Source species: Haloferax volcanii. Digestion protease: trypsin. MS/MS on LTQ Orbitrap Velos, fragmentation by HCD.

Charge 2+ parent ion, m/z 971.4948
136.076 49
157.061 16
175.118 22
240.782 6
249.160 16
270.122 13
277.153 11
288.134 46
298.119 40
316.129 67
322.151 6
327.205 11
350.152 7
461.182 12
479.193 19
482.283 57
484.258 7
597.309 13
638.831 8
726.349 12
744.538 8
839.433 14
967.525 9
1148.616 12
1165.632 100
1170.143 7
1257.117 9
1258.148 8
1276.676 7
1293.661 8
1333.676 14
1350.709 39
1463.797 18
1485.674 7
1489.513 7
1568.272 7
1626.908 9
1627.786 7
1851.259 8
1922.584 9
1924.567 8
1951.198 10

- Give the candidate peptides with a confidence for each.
  EWYLGQPTKLEDLGHR (99%)

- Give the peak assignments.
  136.076 [imm(Y)]; 175.118 [y1]; 249.160 [int. YL-CO]; 277.153 [int. YL]; 288.134 [a2]; 298.119 [b2-H2O]; 316.129 [b2]; 327.205 [int. PTK]; 350.152 [int. WY]; 461.182 [b3-H2O]; 479.193 [b3]; 482.283 [y4]; 597.309 [y5]; 638.831 [y11-NH3^2+]; 726.349 [y6]; 839.433 [y7]; 967.525 [y8]; 1148.616 [y10-NH3]; 1165.632 [y10]; 1276.676 [y11-NH3]; 1333.676 [y12-NH3]; 1350.709 [y12]; 1463.797 [y13]

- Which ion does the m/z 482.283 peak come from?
  The peak at m/z 482.283 is assigned to y4, which represents the last 4 residues (LGHR), charge 1+.